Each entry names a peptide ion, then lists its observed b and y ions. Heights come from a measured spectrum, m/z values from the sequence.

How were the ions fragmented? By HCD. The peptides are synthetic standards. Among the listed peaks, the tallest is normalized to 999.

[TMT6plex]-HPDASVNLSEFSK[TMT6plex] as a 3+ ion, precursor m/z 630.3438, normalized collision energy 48
184.12	20	b1(2+)
290.16	679	b3(2+)
325.68	260	b4(2+)
367.23	999	b1
369.19	230	b5(2+)
376.28	260	y1
418.73	10	b6(2+)
463.31	390	y2
475.75	20	b7(2+)
579.31	240	b3
610.38	190	y3
650.35	110	b4
737.38	160	b5
739.42	60	y4
826.45	70	y5
836.45	30	b6
950.49	40	b7

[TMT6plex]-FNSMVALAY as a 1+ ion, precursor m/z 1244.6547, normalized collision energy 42
182.08	10	y1
377.24	330	b1
491.28	549	b2
578.31	999	b3
709.35	709	b4
808.42	300	b5
879.46	110	b6

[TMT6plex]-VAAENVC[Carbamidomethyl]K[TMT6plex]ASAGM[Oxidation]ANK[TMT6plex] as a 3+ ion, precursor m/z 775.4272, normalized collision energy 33
329.24	999	b1
376.28	559	y1
400.28	759	b2
471.31	440	b3
490.32	400	y2
561.36	559	y3
600.36	519	b4
665.88	400	b8(2+)
676.39	40	y9(2+)
701.40	919	b9(2+)
714.40	679	b5
744.92	440	b10(2+)
765.41	80	y5
780.43	160	b11(2+)
808.95	320	b12(2+)
813.47	480	b6
836.45	80	y6
882.46	120	b13(2+)
973.50	360	b7
994.52	80	y8
1330.76	80	b8
1949.00	120	b15

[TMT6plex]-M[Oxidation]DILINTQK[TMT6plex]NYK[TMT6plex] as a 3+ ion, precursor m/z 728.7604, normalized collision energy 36
376.28	649	y1
377.21	120	b1
492.23	360	b2
505.82	330	y4(2+)
539.34	450	y2
569.85	280	y5(2+)
605.32	220	b3
620.38	470	y6(2+)
653.38	739	y3
677.40	709	y7(2+)
718.40	360	b4
733.94	669	y8(2+)
766.45	100	b9(2+)
790.48	629	y9(2+)
823.47	80	b10(2+)
831.48	250	b5
847.02	999	y10(2+)
904.54	749	y11(2+)
1010.64	370	y4
1046.58	40	b7
1138.70	180	y5
1174.63	40	b8
1239.75	190	y6
1353.79	400	y7
1466.87	140	y8
1579.96	60	y9
1808.07	200	y11
1809.00	220	b11

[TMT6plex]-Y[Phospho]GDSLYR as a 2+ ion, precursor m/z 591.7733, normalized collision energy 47
175.12	999	y1
327.17	70	y5(2+)
338.18	200	y2
451.27	60	y3
473.20	180	b1
530.22	90	b2
538.30	589	y4
645.25	699	b3
653.33	40	y5
710.35	80	y6
732.28	290	b4
845.36	40	b5

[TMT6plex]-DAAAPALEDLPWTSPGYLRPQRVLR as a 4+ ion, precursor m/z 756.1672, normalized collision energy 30
487.27	50	b3
558.31	350	b4
609.34	410	y15(3+)
647.04	60	y16(3+)
677.91	60	y11(2+)
685.38	10	y17(3+)
721.42	80	y12(2+)
726.40	300	b6
728.40	30	y18(3+)
766.09	10	y19(3+)
771.95	150	y13(2+)
822.12	20	y21(3+)
839.48	70	b7
864.99	130	y14(2+)
913.51	999	y15(2+)
968.53	20	b8
970.05	60	y16(2+)
1027.57	90	y17(2+)
1083.55	280	b9
1092.09	60	y18(2+)
1148.63	10	y19(2+)
1196.64	130	b10

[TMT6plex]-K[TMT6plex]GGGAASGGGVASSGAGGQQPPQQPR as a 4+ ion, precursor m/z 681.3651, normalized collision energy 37
175.12	100	y1
272.17	270	y2
313.17	110	y5(2+)
361.70	310	y6(2+)
400.23	80	y3
415.27	40	b5(2+)
450.79	60	b6(2+)
494.30	60	b7(2+)
522.81	50	b8(2+)
528.29	30	y4
551.32	120	b9(2+)
579.84	999	b10(2+)
625.34	230	y5
629.37	829	b11(2+)
664.89	549	b12(2+)
708.40	180	b13(2+)
722.39	959	y6
751.92	60	b14(2+)
780.43	170	b15(2+)
815.95	110	b16(2+)
844.46	60	b17(2+)
850.45	140	y7
872.97	70	b18(2+)
900.57	30	b6
937.00	80	b19(2+)
978.51	30	y8
1001.03	40	b20(2+)
1035.53	70	y9
1092.55	170	y10
1158.66	40	b10
1163.59	30	y11
1220.61	50	y12
1307.65	30	y13
1328.77	30	b12

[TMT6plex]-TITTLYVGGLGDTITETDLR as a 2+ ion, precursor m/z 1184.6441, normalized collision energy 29
175.12	150	y1
288.20	999	y2
331.22	230	b1
403.23	40	y3
444.30	330	b2
504.28	120	y4
545.35	250	b3
633.32	50	y5
646.40	340	b4
734.37	90	y6
759.48	559	b5
847.45	50	y7
922.54	599	b6
948.50	509	y8
1021.61	629	b7
1063.53	50	y9
1078.63	170	b8
1135.66	130	b9
1233.63	80	y11
1248.74	180	b10
1290.65	160	y12
1305.76	40	b11
1347.68	769	y13
1420.79	250	b12
1446.74	360	y14
1521.84	40	b13
1609.81	450	y15
1634.92	60	b14
1722.89	140	y16
1823.94	140	y17
1865.01	40	b16
1924.99	160	y18

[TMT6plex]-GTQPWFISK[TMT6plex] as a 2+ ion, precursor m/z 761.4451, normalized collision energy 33
287.19	120	b1
376.28	310	y1
388.24	300	b2
463.31	559	y2
503.80	40	y6(2+)
516.30	999	b3
576.39	290	y3
613.35	40	b4
723.46	300	y4
799.43	160	b5
909.54	80	y5
946.50	210	b6
1006.59	689	y6
1059.58	150	b7
1134.65	50	y7
1146.61	60	b8
1235.70	30	y8

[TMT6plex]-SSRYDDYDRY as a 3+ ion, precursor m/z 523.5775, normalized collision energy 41
182.08	110	y1
280.67	180	b3(2+)
317.20	120	b1
338.18	410	y2
404.23	150	b2
419.72	470	b5(2+)
453.21	500	y3
477.23	759	b6(2+)
558.76	100	b7(2+)
616.27	999	y4
626.77	80	y9(2+)
731.30	260	y5
846.33	350	y6
1009.39	110	y7